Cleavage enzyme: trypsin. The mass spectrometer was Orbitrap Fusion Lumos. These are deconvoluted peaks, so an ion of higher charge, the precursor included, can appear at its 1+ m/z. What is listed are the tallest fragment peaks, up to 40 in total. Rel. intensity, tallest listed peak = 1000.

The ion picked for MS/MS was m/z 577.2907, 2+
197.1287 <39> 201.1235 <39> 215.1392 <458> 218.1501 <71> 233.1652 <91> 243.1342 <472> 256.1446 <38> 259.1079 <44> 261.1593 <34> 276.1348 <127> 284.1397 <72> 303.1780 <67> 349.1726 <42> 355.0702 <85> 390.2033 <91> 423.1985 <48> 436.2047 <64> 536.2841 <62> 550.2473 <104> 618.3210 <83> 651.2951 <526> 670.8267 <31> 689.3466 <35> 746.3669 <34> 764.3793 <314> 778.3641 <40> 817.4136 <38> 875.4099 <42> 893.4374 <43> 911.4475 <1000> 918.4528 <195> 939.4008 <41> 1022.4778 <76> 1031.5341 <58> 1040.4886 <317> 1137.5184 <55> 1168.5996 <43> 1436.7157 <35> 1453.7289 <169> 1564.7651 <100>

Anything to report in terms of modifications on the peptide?
Modifications to report: none.

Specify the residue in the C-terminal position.
Lysine, written K.

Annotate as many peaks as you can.
349.1726 (y3), 436.2047 (y4), 550.2473 (y5), 651.2951 (y6), 764.3793 (y7), 911.4475 (y8), 1040.4886 (y9), 243.1342 (b2), 390.2033 (b3), 746.3669 (y7-18), 893.4374 (y8-18), 1022.4778 (y9-18), 875.4099 (b8-17), 215.1392 (a2), 233.1652 (internal FI-28), 261.1593 (internal FI)

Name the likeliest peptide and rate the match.
1) IEFITNSSDK - 0.99

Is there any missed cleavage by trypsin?
None.

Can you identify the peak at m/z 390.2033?
m/z 390.2033 represents b3, namely the first 3 residues (IEF), charge 1+.